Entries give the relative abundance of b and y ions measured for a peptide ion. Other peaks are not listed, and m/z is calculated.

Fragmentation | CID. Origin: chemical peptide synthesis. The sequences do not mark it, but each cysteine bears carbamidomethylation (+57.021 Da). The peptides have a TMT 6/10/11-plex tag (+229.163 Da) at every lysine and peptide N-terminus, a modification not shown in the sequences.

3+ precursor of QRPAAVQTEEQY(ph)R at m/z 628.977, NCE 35
257.669,2 b2++;
341.714,3 b4++;
358.229,2 b1;
377.232,8 b5++;
418.149,6 y2;
426.766,12 b6++;
490.796,27 b7++;
514.330,3 b2;
541.319,10 b8++;
546.207,9 y3;
566.737,1 y8++;
602.256,100 y9++;
605.841,19 b9++;
611.383,5 b3;
670.362,22 b10++;
675.250,2 y4;
682.420,1 b4;
734.391,21 b11++;
753.457,3 b5;
764.351,1 y12++;
804.292,3 y5;
852.525,5 b6;
855.906,8 b12++;
905.340,13 y6;
980.584,3 b7;
1132.467,2 y8;
1371.594,1 y11

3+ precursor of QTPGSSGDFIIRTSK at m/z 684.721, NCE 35
358.229,11 b1;
376.276,3 y1;
417.274,1 y5++;
459.276,13 b2;
463.308,4 y2;
473.816,1 y6++;
547.350,100 y7++;
564.355,9 y3;
613.351,1 b4;
633.374,2 y9++;
676.890,1 y10++;
700.383,1 b5;
720.457,3 y4;
744.904,3 b12++;
748.917,4 y12++;
787.415,1 b6;
797.444,44 y13++;
838.944,4 b14++;
847.967,24 y14++;
959.463,27 b8;
1093.693,1 y7;
1106.532,3 b9;
1219.616,1 b10

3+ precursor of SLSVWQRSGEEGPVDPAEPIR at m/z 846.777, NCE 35
385.256,4 y3;
616.387,2 b4;
680.365,4 b10++;
682.388,49 y6;
683.336,21 y13++;
744.886,9 b11++;
773.397,1 b12++;
871.457,2 b14++;
928.971,100 b15++;
930.525,10 b6;
1050.558,2 y10;
1055.022,1 y19++;
1077.537,6 b18++;
1182.605,1 b20++

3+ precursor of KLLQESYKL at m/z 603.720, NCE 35
294.218,23 b1++;
350.760,40 b2++;
407.302,84 b3++;
471.331,54 b4++;
489.360,37 y2;
535.852,100 b5++;
579.368,56 b6++;
587.428,11 b1;
652.423,39 y3;
660.900,21 b7++;
700.512,5 b2;
739.455,61 y4;
813.596,12 b3;
868.498,33 y5;
941.655,5 b4;
996.556,33 y6;
1070.697,5 b5;
1109.640,7 y7;
1157.729,4 b6;
1222.724,4 y8

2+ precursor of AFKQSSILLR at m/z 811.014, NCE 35
288.203,3 y2;
301.207,11 b1;
401.287,5 y3;
448.276,5 b2;
510.816,2 b5++;
514.371,7 y4;
554.332,26 b6++;
587.379,7 y8++;
601.403,13 y5;
610.874,61 b7++;
660.914,28 y9++;
667.416,100 b8++;
688.435,13 y6;
723.958,61 b9++;
805.534,4 b3;
816.494,6 y7;
933.592,10 b4;
1020.624,5 b5;
1107.656,5 b6;
1173.752,14 y8;
1220.740,13 b7;
1320.820,19 y9;
1333.824,23 b8;
1446.908,51 b9

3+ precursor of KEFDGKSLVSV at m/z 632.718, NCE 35
294.218,1 b1++;
358.739,17 b2++;
432.273,6 b3++;
489.787,100 b4++;
518.297,3 b5++;
587.428,23 b1;
696.926,4 b6++;
716.471,1 b2;
740.442,3 b7++;
796.984,13 b8++;
846.519,11 b9++;
861.561,10 y6;
863.539,1 b3;
890.035,3 b10++;
918.582,30 y7;
978.566,4 b4;
1033.609,3 y8;
1180.677,3 y9

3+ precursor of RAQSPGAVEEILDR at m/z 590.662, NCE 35
175.119,7 y1;
193.639,1 b1++;
229.158,2 b2++;
290.146,2 y2;
293.187,2 b3++;
323.182,11 y5++;
336.703,5 b4++;
385.230,2 b5++;
386.271,4 b1;
387.703,2 y6++;
403.230,6 y3;
413.740,6 b6++;
449.259,16 b7++;
457.308,2 b2;
498.793,20 b8++;
516.314,18 y4;
549.793,8 y10++;
563.314,33 b9++;
627.836,75 b10++;
645.357,16 y5;
672.399,4 b4;
684.378,32 b11++;
740.920,12 b12++;
774.399,25 y6;
798.433,100 b13++;
826.473,2 b6;
873.468,10 y7;
897.510,7 b7;
944.505,4 y8;
996.579,3 b8;
1001.526,5 y9;
1098.579,8 y10;
1254.664,2 b10

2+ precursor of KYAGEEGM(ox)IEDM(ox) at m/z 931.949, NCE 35
281.080,1 y2;
410.123,1 y3;
523.207,3 y4;
568.821,9 b6++;
587.428,9 b1;
597.332,8 b7++;
670.850,31 b8++;
727.264,20 y6;
750.491,7 b2;
791.913,55 b10++;
821.529,13 b3;
849.426,100 b11++;
856.306,3 y7;
878.550,5 b4;
1007.593,15 b5;
1042.370,2 y9;
1113.407,2 y10;
1136.635,20 b6;
1193.657,5 b7;
1276.471,5 y11;
1340.692,5 b8;
1453.776,5 b9;
1582.819,2 b10

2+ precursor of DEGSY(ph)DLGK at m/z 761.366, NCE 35
345.197,40 b1;
376.276,11 y1;
433.297,18 y2;
474.240,38 b2;
531.261,7 b3;
546.381,100 y3;
589.271,1 y8++;
618.293,4 b4;
661.408,8 y4;
861.323,4 b5;
904.438,4 y5;
976.350,85 b6;
991.470,9 y6;
1048.491,55 y7;
1089.434,16 b7;
1146.455,9 b8;
1177.534,8 y8